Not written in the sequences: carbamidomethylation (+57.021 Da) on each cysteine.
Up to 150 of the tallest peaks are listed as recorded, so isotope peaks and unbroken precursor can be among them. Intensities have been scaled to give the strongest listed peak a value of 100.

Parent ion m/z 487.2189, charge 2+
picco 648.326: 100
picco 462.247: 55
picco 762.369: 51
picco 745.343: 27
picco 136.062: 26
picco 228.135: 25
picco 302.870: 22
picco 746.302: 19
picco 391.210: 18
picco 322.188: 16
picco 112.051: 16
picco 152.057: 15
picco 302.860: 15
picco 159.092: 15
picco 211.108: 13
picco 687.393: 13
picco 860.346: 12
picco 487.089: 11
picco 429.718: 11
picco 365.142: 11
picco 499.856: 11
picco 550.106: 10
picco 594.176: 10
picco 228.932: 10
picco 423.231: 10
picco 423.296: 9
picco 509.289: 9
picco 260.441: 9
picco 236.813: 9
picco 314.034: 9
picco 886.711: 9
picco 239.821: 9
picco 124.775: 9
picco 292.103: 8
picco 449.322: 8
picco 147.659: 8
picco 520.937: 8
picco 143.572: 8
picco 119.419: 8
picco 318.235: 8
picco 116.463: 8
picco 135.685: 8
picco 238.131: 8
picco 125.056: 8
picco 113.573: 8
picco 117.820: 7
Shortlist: {"INWAS(ph)FR": "99%"}
Molecular formula: C42H61N12O13P
Monoisotopic mass: 972.4219 Da
Precursor mass error: +1.4 ppm
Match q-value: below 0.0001
Source protein: Coiled-coil domain-containing protein 8 (CCDC8, Q9H0W5)
Identified fragments:
| m/z | ion |
|---|---|
| 648.33 | y5-H3PO4 |
| 462.25 | y4-H3PO4 |
| 762.37 | y6-H3PO4 |
| 228.14 | b2 |
| 746.30 | y5 |
| 391.21 | y3-H3PO4 |
| 322.19 | y2 |
| 159.09 | W immonium |
| 211.11 | b2-NH3 |
| 860.35 | y6 |
| 365.14 | y5-NH3²⁺ |

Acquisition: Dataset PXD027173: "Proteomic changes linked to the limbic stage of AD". Source species: Homo sapiens. The protein sample was treated with trypsin for digestion. Instrument: Q Exactive HF, HCD.